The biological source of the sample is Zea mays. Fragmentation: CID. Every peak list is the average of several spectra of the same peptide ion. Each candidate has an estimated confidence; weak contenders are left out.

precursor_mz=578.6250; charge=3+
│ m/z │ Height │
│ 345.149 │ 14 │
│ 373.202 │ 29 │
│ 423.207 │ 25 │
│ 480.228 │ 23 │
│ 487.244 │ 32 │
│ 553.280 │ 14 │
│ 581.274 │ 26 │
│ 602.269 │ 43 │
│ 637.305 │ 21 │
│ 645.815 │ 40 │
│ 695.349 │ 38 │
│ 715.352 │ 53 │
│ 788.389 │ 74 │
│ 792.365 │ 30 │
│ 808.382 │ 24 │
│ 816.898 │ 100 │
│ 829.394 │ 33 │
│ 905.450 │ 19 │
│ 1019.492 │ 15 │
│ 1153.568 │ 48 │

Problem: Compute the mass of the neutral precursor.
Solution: The calculation (m/z − 1.00728) × 3 returns 1732.853 Da.

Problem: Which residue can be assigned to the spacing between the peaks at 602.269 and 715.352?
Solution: The observed gap, 113.083, agrees with the residue mass of leucine or isoleucine (L/I), 113.084.

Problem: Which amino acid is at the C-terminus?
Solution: K (lysine).

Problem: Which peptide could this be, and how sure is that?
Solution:
1. TGWVHPNLNLDNPEK [99%]

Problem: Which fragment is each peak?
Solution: 345.149 = b3; 373.202 = y3; 423.207 = internal WVH; 480.228 = internal GWVH; 487.244 = y4; 553.280 = a5; 581.274 = b5; 602.269 = y5; 637.305 = y11-NH3 2+; 645.815 = y11 2+; 695.349 = y12 2+; 715.352 = y6; 788.389 = y13 2+; 792.365 = b7; 808.382 = y14-NH3 2+; 816.898 = y14 2+; 829.394 = y7; 905.450 = b8; 1019.492 = b9; 1153.568 = y10